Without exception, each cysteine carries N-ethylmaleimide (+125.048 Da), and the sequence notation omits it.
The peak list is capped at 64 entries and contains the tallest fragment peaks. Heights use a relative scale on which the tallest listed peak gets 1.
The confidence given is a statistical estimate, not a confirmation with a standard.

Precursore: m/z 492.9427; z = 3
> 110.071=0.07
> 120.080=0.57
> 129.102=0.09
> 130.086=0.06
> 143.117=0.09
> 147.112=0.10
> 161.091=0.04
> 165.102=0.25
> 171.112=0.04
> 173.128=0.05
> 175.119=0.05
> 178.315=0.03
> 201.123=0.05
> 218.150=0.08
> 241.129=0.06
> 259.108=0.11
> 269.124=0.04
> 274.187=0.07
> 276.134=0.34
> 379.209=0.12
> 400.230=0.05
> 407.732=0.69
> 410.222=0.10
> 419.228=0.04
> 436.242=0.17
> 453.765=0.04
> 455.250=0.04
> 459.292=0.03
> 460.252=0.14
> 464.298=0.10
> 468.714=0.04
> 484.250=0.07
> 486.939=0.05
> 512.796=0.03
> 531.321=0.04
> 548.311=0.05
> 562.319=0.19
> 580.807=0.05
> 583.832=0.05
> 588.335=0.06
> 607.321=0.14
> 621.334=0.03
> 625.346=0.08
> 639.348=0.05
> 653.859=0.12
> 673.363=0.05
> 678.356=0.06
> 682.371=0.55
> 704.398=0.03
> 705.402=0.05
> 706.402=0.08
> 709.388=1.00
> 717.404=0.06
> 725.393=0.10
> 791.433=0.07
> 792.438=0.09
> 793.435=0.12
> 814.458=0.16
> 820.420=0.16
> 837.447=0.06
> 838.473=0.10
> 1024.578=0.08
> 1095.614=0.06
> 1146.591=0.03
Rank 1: LGGT[Dehydrated]AASVLHEAAVAK
Estimated probability: 90%
Theoretical neutral mass: 1475.8096 Da
Mass error: -2.3 ppm
Intensity explained: 31%
Observed mass: 1475.806 Da
Peak assignments: 682.371 y15²⁺ | 436.242 b10-H2O²⁺ | 653.859 y14²⁺ | 147.112 y1 | 725.393 y7 | 838.473 y8 | 143.117 a2 | 129.102 y1-H2O | 625.346 y13²⁺ | 1024.578 y10 | 218.150 y2 | 110.071 imm H | 130.086 y1-NH3 | 1095.614 y11 | 588.335 y6 | 580.807 b13²⁺ | 673.363 y15-H2O²⁺ | 201.123 y2-NH3 | 486.939 precursor-H2O³⁺ | 639.348 b8 | 583.832 y12²⁺ | 548.311 y11²⁺ | 269.124 int. GGT[Dehydrated]A | 455.250 y15³⁺ | 171.112 b2 | 512.796 y10²⁺ | 621.334 b8-H2O | 459.292 y5

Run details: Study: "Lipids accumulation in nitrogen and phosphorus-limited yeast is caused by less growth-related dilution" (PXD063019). Species listed for the study: Yarrowia lipolytica and Rhodotorula toruloides. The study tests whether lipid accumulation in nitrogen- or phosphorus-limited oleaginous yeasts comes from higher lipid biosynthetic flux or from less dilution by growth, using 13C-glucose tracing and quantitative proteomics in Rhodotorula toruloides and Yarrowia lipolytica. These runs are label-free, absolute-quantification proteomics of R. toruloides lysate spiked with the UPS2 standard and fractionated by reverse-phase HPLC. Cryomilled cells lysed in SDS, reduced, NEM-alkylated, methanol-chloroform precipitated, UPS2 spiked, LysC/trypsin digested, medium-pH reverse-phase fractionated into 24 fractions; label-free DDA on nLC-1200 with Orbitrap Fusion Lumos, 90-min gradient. Conditions of this sample: strain: IFO0880; material: cells; method: label-free data-dependent acquisition, Orbitrap Fusion Lumos. The peptides result from digestion with trypsin. Fragmentation by HCD.